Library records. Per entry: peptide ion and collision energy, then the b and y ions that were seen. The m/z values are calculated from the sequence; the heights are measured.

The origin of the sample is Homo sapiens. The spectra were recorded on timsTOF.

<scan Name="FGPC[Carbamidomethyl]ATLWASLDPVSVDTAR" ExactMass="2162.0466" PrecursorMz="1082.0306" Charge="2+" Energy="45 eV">
<mass_to_charge>347.204 462.231 533.218 634.265 648.331 747.349 844.452 933.429 959.479 1004.466 1072.563 1091.498 1159.595 1204.582 1230.632 1319.609 1416.662 1416.712</mass_to_charge>
<rel_int>42 41 23 30 25 62 100 27 68 53 41 27 22 45 33 47 82 49</rel_int>
<ion>"y3" "y4" "b5" "b6" "y6" "b7" "y8" "b8" "y9" "b9" "y10" "b10" "y11" "b11" "y12" "b12" "b13" "y13"</ion>
</scan>

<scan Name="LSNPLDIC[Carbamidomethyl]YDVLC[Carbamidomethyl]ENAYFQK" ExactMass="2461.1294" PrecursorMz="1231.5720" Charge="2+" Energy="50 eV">
<mass_to_charge>315.166 422.240 525.303 585.303 640.330 656.340 753.414 770.383 899.426 1059.456 1172.541 1271.609 1290.604 1386.636 1403.688 1549.699 1692.761</mass_to_charge>
<rel_int>52 31 67 72 69 53 100 38 46 27 32 43 55 37 48 61 49</rel_int>
<ion>"b3" "y3" "b5" "y4" "b6" "y5" "b7" "y6" "y7" "y8" "y9" "y10" "b11" "y11" "b12" "y12" "b14"</ion>
</scan>

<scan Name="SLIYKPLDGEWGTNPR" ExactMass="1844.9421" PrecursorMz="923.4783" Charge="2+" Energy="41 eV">
<mass_to_charge>477.271 544.284 730.363 815.503 916.427 930.529 1116.594 1241.591</mass_to_charge>
<rel_int>92 89 51 51 100 45 45 62</rel_int>
<ion>"b4" "y5" "y6" "b7" "y8" "b8" "b10" "y11"</ion>
</scan>

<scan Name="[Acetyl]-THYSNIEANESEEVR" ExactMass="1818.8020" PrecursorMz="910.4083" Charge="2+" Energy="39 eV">
<mass_to_charge>274.187 403.230 444.188 531.220 532.273 619.305 645.263 758.347 862.390 887.389 933.427 958.427 1062.470 1175.554 1201.512 1289.597 1376.629 1417.587 1539.692 1546.629</mass_to_charge>
<rel_int>100 62 78 57 45 51 91 44 44 49 72 73 55 55 45 44 35 34 48 33</rel_int>
<ion>"y2" "y3" "b3" "b4" "y4" "y5" "b5" "b6" "y7" "b7" "y8" "b8" "y9" "y10" "b10" "y11" "y12" "b12" "y13" "b13"</ion>
</scan>

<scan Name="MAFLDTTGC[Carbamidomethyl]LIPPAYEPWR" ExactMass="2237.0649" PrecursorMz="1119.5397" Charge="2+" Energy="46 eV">
<mass_to_charge>458.251 463.237 578.264 587.294 679.312 750.357 780.360 918.447 997.412 1015.500 1110.496 1128.584 1223.580</mass_to_charge>
<rel_int>37 27 54 100 21 34 21 37 26 96 35 30 83</rel_int>
<ion>"y3" "b4" "b5" "y4" "b6" "y5" "b7" "y7" "b9" "y8" "b10" "y9" "b11"</ion>
</scan>

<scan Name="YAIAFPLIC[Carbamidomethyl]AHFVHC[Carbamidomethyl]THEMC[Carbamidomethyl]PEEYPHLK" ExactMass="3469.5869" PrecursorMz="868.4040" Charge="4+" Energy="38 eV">
<mass_to_charge>235.108 348.192 419.229 494.309 566.297 652.294 657.372 785.345 889.518 915.884 1012.510 1049.549 1120.586 1211.530 1303.581 1432.624</mass_to_charge>
<rel_int>100 86 38 79 57 48 49 32 43 98 61 84 71 42 39 40</rel_int>
<ion>"b2" "b3" "b4" "y4" "b5" "y10²⁺" "y5" "y12²⁺" "b8" "y14²⁺" "y8" "b9" "b10" "y19²⁺" "y10" "y11"</ion>
</scan>

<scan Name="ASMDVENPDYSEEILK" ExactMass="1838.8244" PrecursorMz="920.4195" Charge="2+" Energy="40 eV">
<mass_to_charge>405.144 502.324 504.212 633.255 718.398 747.298 881.461 959.378 1093.541 1122.441 1207.584 1336.627 1435.695 1550.722</mass_to_charge>
<rel_int>62 35 84 57 70 70 96 49 74 65 50 81 100 56</rel_int>
<ion>"b4" "y4" "b5" "b6" "y6" "b7" "y7" "b9" "y9" "b10" "y10" "y11" "y12" "y13"</ion>
</scan>